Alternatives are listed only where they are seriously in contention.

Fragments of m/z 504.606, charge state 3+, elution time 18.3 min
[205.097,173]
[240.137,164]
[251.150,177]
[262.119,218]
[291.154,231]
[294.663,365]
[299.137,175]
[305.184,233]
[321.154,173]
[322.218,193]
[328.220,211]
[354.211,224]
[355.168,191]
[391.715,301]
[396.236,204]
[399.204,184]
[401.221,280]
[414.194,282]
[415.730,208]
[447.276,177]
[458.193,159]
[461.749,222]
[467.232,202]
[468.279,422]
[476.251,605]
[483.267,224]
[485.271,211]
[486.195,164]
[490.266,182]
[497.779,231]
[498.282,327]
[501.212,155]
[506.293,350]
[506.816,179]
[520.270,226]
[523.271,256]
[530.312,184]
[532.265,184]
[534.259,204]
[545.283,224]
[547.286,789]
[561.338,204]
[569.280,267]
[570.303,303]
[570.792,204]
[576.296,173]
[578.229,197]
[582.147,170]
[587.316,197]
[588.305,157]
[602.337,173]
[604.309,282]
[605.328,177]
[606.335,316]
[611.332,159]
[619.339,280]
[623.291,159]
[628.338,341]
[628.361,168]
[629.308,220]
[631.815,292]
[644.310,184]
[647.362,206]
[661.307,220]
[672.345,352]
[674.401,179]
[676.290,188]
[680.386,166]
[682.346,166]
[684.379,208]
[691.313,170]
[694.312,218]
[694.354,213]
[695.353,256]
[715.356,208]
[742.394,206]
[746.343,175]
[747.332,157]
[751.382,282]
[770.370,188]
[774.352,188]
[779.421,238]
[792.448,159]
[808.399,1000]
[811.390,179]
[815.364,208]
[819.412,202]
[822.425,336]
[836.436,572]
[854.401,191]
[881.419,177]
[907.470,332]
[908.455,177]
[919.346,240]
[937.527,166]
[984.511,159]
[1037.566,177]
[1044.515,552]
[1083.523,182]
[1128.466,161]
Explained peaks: 305.184 (y3 +SAK); 476.251 (y5 +GN); 547.286 (y6 +A); 694.354 (y7 +F); 808.399 (y8 +N); 907.470 (y9 +V); 1044.515 (y10 +H); 468.279 (b4); 483.267 (b8²⁺); 604.309 (b11²⁺ +AGN); 401.221 (y4-H2O); 570.303 (y11-H2O²⁺); 570.792 (y11-NH3²⁺); 240.137 (b2-H2O); 294.663 (b5-NH3²⁺); 447.276 (internal-PIHV)
Best candidate: KEPIHVNFAGNSAK
Confidence: 99%
Competing matches: nothing close
Matched intensity: 26%
Cleavages seen: 7 of 13
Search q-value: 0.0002
Observed mass: 1510.796 Da
Peptide ends: one end was not made by the enzyme
Stretches of unproven order: K1-I4, G10-N11, S12-K14

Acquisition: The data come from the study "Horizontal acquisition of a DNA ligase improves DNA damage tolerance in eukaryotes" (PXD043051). The sample analysed here came from Adineta vaga. Conditions of this sample: material: whole animal soluble protein extract. Digestion: trypsin. Data were collected on timsTOF Pro.